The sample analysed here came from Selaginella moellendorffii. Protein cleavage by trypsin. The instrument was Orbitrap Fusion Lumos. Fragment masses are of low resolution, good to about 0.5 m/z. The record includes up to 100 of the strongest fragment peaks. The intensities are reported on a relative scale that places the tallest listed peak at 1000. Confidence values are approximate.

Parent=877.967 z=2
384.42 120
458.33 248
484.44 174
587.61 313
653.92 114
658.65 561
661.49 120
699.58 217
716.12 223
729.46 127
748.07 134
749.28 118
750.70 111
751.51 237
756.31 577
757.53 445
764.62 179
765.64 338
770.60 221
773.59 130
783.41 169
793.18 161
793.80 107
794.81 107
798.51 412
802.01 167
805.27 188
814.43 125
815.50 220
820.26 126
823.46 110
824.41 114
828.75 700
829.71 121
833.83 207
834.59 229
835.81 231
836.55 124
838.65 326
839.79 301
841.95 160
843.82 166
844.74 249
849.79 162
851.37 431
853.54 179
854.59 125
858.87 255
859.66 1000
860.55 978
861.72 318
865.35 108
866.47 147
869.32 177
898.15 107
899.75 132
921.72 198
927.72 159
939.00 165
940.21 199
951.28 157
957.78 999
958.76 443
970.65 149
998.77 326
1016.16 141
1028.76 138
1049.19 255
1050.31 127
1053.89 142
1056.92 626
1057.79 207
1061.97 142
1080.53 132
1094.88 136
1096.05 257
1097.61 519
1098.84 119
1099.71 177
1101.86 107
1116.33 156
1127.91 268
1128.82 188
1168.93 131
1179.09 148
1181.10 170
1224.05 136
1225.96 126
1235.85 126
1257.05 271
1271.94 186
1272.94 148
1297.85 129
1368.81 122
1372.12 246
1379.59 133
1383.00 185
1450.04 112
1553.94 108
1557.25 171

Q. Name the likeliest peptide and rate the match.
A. VVGQDEAVEAVAEAVLR [0.99]

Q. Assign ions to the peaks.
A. y9 = 957.78, y8 = 828.75, y10 = 1056.92, y6 = 658.65, b11 = 1097.61, y9 iso1 = 958.76, b8 = 798.51, b10 = 998.77, y5 = 587.61, y12 = 1257.05, y11 = 1127.91, y13 = 1372.12, b7 = 699.58, y10 iso1 = 1057.79, y11 iso1 = 1128.82, prec-H2O(2+) = 869.32, b9 = 927.72, b12 = 1168.93, b13 = 1297.85, b14 = 1368.81, y8 iso1 = 829.71, b4 = 384.42, b15-H2O = 1450.04, y14(2+) = 750.70

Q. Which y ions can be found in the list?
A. y5, y6, y8, y9, y10, y11, y12, y13 and y14.

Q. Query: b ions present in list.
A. b4, b7, b8, b9, b10, b11, b12, b13 and b14.